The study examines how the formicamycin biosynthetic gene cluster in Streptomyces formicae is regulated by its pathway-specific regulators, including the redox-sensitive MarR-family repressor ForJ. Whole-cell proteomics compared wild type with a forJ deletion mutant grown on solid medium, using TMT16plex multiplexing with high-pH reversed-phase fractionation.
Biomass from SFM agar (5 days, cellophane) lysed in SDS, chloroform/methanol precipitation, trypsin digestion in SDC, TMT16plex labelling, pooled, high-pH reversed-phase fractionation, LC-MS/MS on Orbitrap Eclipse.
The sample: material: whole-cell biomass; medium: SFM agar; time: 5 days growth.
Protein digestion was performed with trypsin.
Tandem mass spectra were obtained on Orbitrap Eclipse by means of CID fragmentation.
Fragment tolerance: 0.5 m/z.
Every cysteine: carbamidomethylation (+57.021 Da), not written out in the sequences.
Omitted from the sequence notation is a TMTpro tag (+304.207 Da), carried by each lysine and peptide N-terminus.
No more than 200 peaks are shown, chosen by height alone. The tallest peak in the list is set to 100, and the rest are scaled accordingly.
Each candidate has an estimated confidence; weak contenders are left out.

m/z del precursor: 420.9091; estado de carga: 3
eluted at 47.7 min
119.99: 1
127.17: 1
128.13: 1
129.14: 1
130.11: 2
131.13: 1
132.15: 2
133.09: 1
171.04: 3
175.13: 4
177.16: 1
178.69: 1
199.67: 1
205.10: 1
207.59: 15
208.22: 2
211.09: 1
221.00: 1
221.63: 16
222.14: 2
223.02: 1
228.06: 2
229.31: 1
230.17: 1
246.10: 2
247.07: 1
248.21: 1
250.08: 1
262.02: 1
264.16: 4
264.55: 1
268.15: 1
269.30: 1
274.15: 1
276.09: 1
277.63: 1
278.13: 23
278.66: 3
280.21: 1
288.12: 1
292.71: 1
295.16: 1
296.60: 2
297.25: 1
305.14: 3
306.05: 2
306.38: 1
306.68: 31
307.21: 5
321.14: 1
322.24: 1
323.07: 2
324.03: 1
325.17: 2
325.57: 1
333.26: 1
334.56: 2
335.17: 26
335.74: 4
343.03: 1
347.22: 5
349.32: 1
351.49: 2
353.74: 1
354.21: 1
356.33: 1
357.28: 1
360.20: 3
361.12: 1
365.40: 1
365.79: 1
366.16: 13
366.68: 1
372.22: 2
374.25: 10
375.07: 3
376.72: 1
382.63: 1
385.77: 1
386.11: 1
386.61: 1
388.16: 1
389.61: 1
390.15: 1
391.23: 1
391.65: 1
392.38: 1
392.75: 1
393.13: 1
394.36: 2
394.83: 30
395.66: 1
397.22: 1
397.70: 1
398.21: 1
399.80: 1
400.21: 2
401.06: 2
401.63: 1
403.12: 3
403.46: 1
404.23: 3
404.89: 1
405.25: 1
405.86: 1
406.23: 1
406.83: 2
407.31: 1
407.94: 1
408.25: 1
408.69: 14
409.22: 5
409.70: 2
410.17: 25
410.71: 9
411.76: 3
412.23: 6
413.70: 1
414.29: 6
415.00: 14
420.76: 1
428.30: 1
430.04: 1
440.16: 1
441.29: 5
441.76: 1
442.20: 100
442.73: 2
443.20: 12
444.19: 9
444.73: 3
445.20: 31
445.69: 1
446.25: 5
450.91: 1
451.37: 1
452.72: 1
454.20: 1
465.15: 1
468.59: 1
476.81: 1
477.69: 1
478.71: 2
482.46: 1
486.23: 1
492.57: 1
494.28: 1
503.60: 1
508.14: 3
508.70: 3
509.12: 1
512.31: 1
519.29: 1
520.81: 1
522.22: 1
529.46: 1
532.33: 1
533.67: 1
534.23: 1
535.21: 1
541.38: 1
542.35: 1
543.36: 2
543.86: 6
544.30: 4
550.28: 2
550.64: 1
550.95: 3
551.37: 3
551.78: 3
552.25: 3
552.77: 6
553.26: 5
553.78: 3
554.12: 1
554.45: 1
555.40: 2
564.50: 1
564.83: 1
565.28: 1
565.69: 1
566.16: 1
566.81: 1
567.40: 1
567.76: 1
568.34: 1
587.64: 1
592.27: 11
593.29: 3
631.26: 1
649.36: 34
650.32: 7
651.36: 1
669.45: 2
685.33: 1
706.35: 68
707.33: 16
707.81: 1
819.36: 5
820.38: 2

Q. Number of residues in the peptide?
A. Length: 9 residues.

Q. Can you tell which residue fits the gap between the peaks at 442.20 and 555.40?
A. The step is 113.20; leucine or isoleucine (L/I) has residue mass 113.08 and matches it.

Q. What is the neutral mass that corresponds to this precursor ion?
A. Mass (neutral) 1259.705 Da, computed as (m/z − 1.00728) × 3.

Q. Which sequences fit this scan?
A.
1. HLGGFAQAR: 99%

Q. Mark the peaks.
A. {"442.20": "b1", "706.35": "y7", "649.36": "y6", "306.68": "b3^2+", "445.20": "y4", "335.17": "b4^2+", "410.17": "y8^2+", "278.13": "b2^2+", "707.33": "y7 13C", "221.63": "b1^2+", "415.00": "precursor-18^3+", "408.69": "b5^2+", "592.27": "y5", "374.25": "y3", "650.32": "y6 13C", "414.29": "a1", "543.86": "b8^2+", "819.36": "y8", "175.13": "y1", "593.29": "y5 13C", "375.07": "y3 13C", "555.40": "b2", "246.10": "y2", "296.60": "y5^2+", "325.17": "y6^2+", "820.38": "y8 13C"}